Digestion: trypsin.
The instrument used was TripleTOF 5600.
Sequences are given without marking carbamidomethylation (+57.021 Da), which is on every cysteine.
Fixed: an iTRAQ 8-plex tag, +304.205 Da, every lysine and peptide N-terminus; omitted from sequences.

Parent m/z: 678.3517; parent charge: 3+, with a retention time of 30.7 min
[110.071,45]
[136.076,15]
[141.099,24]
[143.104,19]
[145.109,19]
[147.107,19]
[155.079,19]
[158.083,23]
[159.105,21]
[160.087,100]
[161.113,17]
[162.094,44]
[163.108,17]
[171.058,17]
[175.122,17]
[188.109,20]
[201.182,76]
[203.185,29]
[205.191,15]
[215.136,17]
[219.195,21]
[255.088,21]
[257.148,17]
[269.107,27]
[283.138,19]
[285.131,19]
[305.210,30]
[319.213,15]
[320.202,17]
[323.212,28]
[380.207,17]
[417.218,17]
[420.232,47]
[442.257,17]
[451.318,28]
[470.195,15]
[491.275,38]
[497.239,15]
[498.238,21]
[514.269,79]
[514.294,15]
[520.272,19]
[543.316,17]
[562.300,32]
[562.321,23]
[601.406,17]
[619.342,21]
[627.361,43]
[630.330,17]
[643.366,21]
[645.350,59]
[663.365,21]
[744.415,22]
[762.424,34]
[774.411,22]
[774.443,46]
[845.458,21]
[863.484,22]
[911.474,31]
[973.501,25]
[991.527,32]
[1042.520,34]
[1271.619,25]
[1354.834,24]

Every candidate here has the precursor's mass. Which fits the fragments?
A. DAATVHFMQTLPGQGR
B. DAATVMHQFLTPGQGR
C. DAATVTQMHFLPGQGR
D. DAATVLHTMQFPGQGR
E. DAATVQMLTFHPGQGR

Option C: DAATVTQMHFLPGQGR.

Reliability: 99%
Peaks accounted for:
- 110.07: immonium H
- 283.14: PGQ internal
- 305.21: tag ion
- 417.22: y4
- 420.23: b1
- 491.28: b2
- 497.24: y5-NH3
- 514.27: y5
- 562.32: b3
- 627.36: y6
- 630.33: b9++
- 645.35: b4-H2O
- 663.37: b4
- 744.42: b5-H2O
- 762.42: b5
- 774.41: y7
- 845.46: b6-H2O
- 863.48: b6
- 911.47: y8
- 973.50: b7-H2O
- 991.53: b7
- 1042.52: y9
- 1271.62: y11